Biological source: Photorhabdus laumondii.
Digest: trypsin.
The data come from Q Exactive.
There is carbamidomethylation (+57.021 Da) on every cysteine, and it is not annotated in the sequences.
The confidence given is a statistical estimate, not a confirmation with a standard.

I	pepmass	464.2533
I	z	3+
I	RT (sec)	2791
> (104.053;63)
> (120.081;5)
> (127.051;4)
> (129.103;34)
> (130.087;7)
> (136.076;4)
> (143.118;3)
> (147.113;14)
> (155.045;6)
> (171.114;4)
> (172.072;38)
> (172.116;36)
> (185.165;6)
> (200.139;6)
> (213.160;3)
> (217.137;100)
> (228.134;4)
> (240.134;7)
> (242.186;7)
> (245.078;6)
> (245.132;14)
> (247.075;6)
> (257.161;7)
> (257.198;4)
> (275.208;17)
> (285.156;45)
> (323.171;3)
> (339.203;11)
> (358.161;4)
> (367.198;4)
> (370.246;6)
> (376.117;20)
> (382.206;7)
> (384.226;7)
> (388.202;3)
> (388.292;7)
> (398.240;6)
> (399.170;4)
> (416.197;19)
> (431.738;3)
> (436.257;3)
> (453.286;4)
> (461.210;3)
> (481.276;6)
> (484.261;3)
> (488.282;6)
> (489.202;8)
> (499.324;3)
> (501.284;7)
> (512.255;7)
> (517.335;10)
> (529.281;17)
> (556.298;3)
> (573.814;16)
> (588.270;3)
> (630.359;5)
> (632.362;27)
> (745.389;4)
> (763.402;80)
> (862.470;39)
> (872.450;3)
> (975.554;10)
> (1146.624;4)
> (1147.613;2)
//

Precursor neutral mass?
It is 1389.738 Da, since (m/z − 1.00728) × 3 gives that value.

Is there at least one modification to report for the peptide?
No modifications to list.

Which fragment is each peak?
| m/z | ion |
|---|---|
| 104.05 | imm M |
| 129.10 | y1-H2O |
| 130.09 | y1-NH3 |
| 143.12 | internal IG-CO |
| 147.11 | y1 |
| 171.11 | internal IG |
| 172.07 | internal GN |
| 185.17 | internal LV-CO |
| 200.14 | internal NL-CO |
| 213.16 | internal LV |
| 217.14 | a2 |
| 228.13 | internal NL |
| 242.19 | internal LK |
| 245.08 | internal DE |
| 245.13 | b2 |
| 247.08 | internal MD |
| 257.20 | y2-H2O |
| 275.21 | y2 |
| 285.16 | internal IGN |
| 358.16 | internal DEL |
| 376.12 | internal MDE |
| 382.21 | y6++ |
| 384.23 | internal GNLV |
| 388.20 | a4 |
| 388.29 | y3 |
| 398.24 | internal IGNL |
| 399.17 | b4-NH3 |
| 416.20 | b4 |
| 431.74 | y7++ |
| 488.28 | y8++ |
| 489.20 | internal MDEL |
| 499.32 | y4-H2O |
| 501.28 | a5 |
| 512.26 | b5-NH3 |
| 517.34 | y4 |
| 529.28 | b5 |
| 573.81 | y10++ |
| 630.36 | y11++ |
| 632.36 | y5 |
| 745.39 | y6-H2O |
| 763.40 | y6 |
| 862.47 | y7 |
| 975.55 | y8 |
| 1146.62 | y10 |
| 1147.61 | y10 iso1 |

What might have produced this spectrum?
MIGNLVMDELKK
Confidence in the match: 0.99

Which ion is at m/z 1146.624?
It is y10 at m/z 1146.624: the last 10 residues (GNLVMDELKK), charge 1+.

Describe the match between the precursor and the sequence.
Computed m/z 464.2526, giving +1.5 ppm error.

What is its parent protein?
Transcriptional repressor NrdR (nrdR, Q7N0I7), residues 107 to 118.